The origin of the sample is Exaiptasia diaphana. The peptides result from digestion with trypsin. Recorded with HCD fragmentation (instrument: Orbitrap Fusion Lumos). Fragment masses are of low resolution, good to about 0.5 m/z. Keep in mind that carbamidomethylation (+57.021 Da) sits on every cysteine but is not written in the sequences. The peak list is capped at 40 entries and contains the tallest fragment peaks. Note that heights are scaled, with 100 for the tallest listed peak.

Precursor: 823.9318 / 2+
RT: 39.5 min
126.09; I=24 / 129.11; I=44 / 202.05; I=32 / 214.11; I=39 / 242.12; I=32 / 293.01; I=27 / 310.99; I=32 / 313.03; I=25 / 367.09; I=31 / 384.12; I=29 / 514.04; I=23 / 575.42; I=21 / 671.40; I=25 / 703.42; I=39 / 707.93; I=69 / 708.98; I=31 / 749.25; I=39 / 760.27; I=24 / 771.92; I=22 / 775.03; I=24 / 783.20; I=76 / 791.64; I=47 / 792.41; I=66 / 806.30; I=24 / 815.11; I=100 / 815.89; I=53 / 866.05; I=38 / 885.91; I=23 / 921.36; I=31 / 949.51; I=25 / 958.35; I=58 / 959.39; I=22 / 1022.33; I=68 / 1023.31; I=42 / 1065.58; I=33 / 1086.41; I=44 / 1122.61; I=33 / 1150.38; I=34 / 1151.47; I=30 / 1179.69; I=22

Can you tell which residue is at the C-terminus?
Arginine, written R.

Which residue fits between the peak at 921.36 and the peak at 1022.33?
It works out to 100.97, which fits threonine (T) (residue mass 101.05).

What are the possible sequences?
* QIAALKTELNDM(ox)QR (confident, 99%)

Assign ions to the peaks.
  214.11 a2+
  242.12 b2+
  313.03 b3+
  367.09 b4-NH3+
  384.12 b4+
  703.42 y12++
  760.27 y13++
  792.41 y6+
  815.11 p-H2O++
  921.36 y7+
  1022.33 y8+
  1023.31 y8+ iso1
  1150.38 y9+
  1151.47 y9+ iso1
  1179.69 b11-H2O+